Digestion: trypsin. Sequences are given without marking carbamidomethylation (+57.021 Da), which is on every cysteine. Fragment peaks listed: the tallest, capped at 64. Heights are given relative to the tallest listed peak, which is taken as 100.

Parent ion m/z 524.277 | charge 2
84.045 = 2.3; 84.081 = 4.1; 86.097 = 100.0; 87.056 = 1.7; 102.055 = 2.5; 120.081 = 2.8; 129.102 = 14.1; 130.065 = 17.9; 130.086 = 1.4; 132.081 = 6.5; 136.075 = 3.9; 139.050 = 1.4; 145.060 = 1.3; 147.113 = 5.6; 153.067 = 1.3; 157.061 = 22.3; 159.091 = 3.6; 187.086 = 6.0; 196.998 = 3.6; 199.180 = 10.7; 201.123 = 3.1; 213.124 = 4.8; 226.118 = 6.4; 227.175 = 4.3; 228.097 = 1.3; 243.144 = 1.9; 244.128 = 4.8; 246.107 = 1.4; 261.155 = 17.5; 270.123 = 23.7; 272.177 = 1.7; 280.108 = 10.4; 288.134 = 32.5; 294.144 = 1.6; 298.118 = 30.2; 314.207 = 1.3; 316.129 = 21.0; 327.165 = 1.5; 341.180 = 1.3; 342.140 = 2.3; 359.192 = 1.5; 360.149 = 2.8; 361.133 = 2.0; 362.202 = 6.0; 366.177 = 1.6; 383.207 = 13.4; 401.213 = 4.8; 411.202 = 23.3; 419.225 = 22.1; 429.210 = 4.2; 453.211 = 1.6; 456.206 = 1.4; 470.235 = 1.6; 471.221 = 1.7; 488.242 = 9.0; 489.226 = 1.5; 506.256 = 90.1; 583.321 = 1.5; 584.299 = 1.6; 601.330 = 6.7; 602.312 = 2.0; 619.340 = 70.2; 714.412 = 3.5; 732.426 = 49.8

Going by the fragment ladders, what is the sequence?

Charge 2+ and m/z 524.277 put the neutral mass of the precursor at 1046.539 Da.

Beginning at water plus a proton (19.018), read the y ions from the C-terminus:
y1 147.113: +128.095 = K
y2 261.155: +114.042 = N
y3 362.202: +101.047 = T
y4 419.225: +57.023 = G
y5 506.256: +87.031 = S
y6 619.340: +113.084 = L/I
y7 732.426: +113.086 = L/I
Step from the last y ion to MH+: 315.12 = a gap consistent with E + W

The b-ion series, read from the N-terminus, with a start of 1.007 (one proton):
b2 316.129: +315.122 = a gap consistent with E + W
b3 429.210: +113.081 = L/I

Putting the steps together: {315.122}LLSGTNK. This is not a full sequence. L stands for leucine or isoleucine, which have the same mass.

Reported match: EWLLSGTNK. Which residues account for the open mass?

315.122 Da is EW, whose residues add up to 315.122.
Total: 1046.540 Da calculated, 1046.539 Da from the precursor.

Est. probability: 99%
Labelled peaks: 86.097 is immonium L/I; 506.256 is y5; 619.340 is y6; 732.426 is y7; 288.134 is a2; 298.118 is b2-H2O; 411.202 is b3-H2O; 419.225 is y4; 316.129 is b2; 261.155 is y2; 129.102 is y1-H2O; 199.180 is int LL-CO; 488.242 is y5-H2O; 601.330 is y6-H2O; 362.202 is y3; 147.113 is y1; 244.128 is y2-NH3; 401.213 is a3; 227.175 is int LL; 429.210 is b3; 84.081 is immonium K-NH3; 159.091 is immonium W; 714.412 is y7-H2O; 201.123 is int LS; 360.149 is int SGTN; 102.055 is a1; 84.045 is immonium E-H2O; 602.312 is y6-NH3; 243.144 is y2-H2O; 87.056 is immonium N; 359.192 is int LSGT; 489.226 is y5-NH3; 246.107 is int SGT; 130.086 is y1-NH3; 314.207 is int LLS; 145.060 is int SG; 228.097 is int SGT-H2O